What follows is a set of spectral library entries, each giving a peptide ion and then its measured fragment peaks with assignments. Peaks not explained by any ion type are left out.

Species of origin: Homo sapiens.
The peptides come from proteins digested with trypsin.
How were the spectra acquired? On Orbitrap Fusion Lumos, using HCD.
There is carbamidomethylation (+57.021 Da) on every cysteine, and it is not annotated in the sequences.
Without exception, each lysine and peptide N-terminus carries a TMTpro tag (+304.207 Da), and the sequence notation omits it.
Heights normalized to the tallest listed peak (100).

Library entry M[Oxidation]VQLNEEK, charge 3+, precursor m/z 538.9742
216.0977 5 int(NE-CO)
226.0822 6 int(NE-H2O)
228.1342 17 int(VQ)
244.0928 8 int(NE)
281.6795 6 y2-H2O++
305.2145 17 intact tag
451.3204 100 y1
452.2502 96 b1
487.3204 10 b2-CH4SO
523.3239 11 a2
551.3187 54 b2
562.3528 14 y2-H2O
580.3630 41 y2
615.3788 21 b3-CH4SO
651.3822 6 a3
679.3772 63 b3
691.3950 9 y3-H2O
709.4053 24 y3
728.4634 5 b4-CH4SO
792.4617 9 b4
806.4226 9 y4-NH3
823.4479 25 y4
919.5058 7 y5-NH3
936.5322 8 y5
Match probability: 0.99

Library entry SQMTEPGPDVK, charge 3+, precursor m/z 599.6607
270.1082 20 int(GPD)
305.2141 11 intact tag
367.1609 25 int(PGPD)
381.7378 41 y4++
392.2462 10 b1
410.2486 12 y5++
451.3199 100 y1
458.7747 71 y6++
520.3050 37 b2
550.3884 49 y2
623.3505 7 a3
651.3454 31 b3
665.4153 30 y3
734.3826 16 b4-H2O
752.3929 31 b4
762.4678 23 y4
819.4886 28 y5
853.4399 17 a5
863.4236 13 b5-H2O
881.4353 67 b5
916.5415 23 y6
Match probability: 0.99

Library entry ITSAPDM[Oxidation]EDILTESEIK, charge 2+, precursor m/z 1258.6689
238.1180 6 int(SAP-H2O)
256.1290 7 int(SAP)
305.2139 25 intact tag
390.3032 32 a1
418.2984 88 b1
451.3197 79 y1
519.3461 36 b2
564.4039 40 y2
588.3681 11 b3-H2O
604.1910 10 int(PDM[Oxidation]ED)
606.3782 50 b3
649.4205 22 a4
659.4042 20 b4-H2O
677.4154 100 b4
693.4461 19 y3
780.4781 38 y4
889.4949 28 b6
909.5205 26 y5
1010.5681 44 y6
1123.6528 34 y7
1165.5739 8 b8
1216.6022 21 b9-CH4SO
1226.6696 83 precursor-CH4SO++
1236.7357 26 y8
1249.6608 8 precursor-H2O++
1280.6007 22 b9
1329.6874 13 b10-CH4SO
1351.7643 13 y9
1393.6832 12 b10
1442.7692 15 b11-CH4SO
1480.8069 8 y10
1506.7684 14 b11
1563.8413 11 y11-CH4SO
1627.8394 6 y11
1736.8564 6 b13
1775.9220 38 y13-CH4SO
1839.9192 15 y13
Match probability: 0.99

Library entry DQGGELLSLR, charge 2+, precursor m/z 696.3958
158.0922 8 y1-NH3
175.1187 46 y1
305.2143 22 intact tag
420.2415 32 b1
601.4029 21 y5
687.3893 17 precursor-H2O++
712.4331 8 y6-H2O
791.3876 33 b5
844.4877 10 y8
904.4708 33 b6
954.5368 8 y9-H2O
955.5213 13 y9-NH3
972.5470 100 y9
1017.5544 18 b7
1086.5765 12 b8-H2O
Match probability: 0.99

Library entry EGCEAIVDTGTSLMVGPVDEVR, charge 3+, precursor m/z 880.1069
175.1186 11 y1
197.1279 7 int(PV)
274.1869 13 y2
403.2298 15 y3
518.2565 6 y4
651.3103 9 b3
714.3772 36 y6
771.3987 100 y7
780.3514 23 b4
851.3884 91 b5
870.4670 57 y8
964.4717 76 b6
1001.5071 58 y9
1063.5398 37 b7
1114.5906 25 y10
1178.5673 26 b8
1201.6212 17 y11
1279.6155 7 b9
1302.6702 10 y12
1359.6909 14 y13
1575.7629 13 y15
Match probability: 0.99

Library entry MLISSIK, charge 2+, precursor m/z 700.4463
305.2140 41 intact tag
436.2547 96 b1
451.3197 96 y1
549.3391 95 b2
564.4036 27 y2
651.4363 50 y3
662.4232 89 b3
738.4680 100 y4
749.4558 46 b4
836.4870 38 b5
851.5526 44 y5
931.5616 27 b6-H2O
949.5715 30 b6
964.6366 44 y6
Match probability: 0.99